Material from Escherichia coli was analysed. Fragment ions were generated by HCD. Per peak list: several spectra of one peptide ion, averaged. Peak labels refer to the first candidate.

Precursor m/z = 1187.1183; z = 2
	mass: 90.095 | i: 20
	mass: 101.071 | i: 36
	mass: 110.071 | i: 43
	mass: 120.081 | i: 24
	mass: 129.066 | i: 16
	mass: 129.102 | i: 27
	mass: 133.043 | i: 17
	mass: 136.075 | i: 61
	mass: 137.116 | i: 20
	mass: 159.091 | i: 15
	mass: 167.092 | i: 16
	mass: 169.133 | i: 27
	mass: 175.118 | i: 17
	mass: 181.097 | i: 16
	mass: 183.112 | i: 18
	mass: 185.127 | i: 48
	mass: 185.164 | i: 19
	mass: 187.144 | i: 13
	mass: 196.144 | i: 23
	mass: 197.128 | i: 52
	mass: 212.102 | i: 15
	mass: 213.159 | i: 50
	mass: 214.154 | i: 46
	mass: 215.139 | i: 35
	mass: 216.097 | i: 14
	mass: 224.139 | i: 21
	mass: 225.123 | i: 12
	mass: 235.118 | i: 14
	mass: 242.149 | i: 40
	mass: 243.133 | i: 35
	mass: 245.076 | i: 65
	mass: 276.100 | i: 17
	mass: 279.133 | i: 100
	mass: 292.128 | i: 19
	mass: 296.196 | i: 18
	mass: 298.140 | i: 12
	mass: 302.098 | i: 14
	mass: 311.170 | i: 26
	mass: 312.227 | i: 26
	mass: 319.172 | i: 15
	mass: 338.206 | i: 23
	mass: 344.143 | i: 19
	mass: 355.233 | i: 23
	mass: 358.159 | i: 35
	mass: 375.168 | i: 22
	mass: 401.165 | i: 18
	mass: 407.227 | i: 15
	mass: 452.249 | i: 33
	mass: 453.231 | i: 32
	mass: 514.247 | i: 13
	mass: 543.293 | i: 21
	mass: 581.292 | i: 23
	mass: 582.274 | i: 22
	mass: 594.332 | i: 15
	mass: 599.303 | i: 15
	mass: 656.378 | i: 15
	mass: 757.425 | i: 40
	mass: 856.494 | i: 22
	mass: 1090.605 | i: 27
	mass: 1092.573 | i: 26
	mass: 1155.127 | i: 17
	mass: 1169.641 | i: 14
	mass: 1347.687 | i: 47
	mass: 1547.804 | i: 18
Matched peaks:
185.127  y1
543.293  y4
656.378  y5
757.425  y6
856.494  y7
1090.605  y9
594.332  y10²⁺
1347.687  y11
1547.804  y13
242.149  b2
355.233  b3
599.303  b5
1169.641  y10-H2O
224.139  b2-H2O
225.123  b2-NH3
338.206  b3-NH3
452.249  b4-H2O
453.231  b4-NH3
581.292  b5-H2O
582.274  b5-NH3
101.071  a1
214.154  a2
344.143  internal-DEV
358.159  internal-LDE
110.071  H immonium
133.043  C(cam) immonium
Potential peptides: {"QLLDEVQSIC[Carbamidomethyl]PPHVTIMQVR[Label:13C(6)15N(4)]": 0.99}
Modifications: carbamidomethylation on C10 and a heavy SILAC label on R20; Formula: C96[13C]6H171N25[15N]4O31S2; Monoisotopic mass: 2372.2220 Da; Share of listed intensity explained: 42%; Bonds covered: 12 of 19; Source protein: UTP--glucose-1-phosphate uridylyltransferase (galU, P0AEP3); Protein's organism: Escherichia coli; Order taken from the database: Q1-L2, D4-E5, V6-Q7, S8-I9, P12-H13, M17-V19